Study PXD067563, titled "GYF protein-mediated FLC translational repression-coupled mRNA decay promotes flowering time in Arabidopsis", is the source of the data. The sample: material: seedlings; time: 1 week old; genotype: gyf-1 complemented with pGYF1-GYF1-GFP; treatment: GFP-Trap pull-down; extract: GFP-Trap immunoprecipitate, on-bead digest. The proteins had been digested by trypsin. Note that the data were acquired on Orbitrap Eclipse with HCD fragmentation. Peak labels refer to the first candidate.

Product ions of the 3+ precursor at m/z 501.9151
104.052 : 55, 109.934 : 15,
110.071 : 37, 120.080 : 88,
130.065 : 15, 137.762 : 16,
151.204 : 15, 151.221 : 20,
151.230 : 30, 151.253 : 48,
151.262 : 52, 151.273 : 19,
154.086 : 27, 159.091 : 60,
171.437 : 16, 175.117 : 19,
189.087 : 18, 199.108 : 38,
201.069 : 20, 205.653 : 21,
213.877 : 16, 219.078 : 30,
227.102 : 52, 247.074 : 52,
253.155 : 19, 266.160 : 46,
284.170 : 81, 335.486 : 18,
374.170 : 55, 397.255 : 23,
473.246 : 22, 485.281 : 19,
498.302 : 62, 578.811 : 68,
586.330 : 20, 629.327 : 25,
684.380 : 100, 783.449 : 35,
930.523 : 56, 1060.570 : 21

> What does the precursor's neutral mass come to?
1502.723 Da; that is (m/z − 1.00728) times 3.

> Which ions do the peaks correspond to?
y2 +HK 284.170, y3 +I 397.255, y4 +T 498.302, y5 +W 684.380, y6 +V 783.449, y7 +F 930.523, y9^2+ +PE 578.811, y10^2+ +T 629.327, b2 +MD 247.074, y2-H2O 266.160, a2 219.078, int TP 199.108, int PE 227.102, int PEF 374.170, imm(M) 104.052, imm(H) 110.071, imm(F) 120.080, imm(W) 159.091

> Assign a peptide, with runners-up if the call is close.
MDTPEFVWTIHK, probability 0.99

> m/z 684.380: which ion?
The ion y5 accounts for m/z 684.380: the last 5 residues (WTIHK), charge 1+.

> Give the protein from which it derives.
GRR1-like protein 1 (GRH1, Q9ZR12), residues 562 to 573; it is shared, with other genes numbering 1.

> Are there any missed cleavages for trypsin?
None were missed.

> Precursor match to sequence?
We calculate m/z 501.9149, so the error is +0.5 ppm.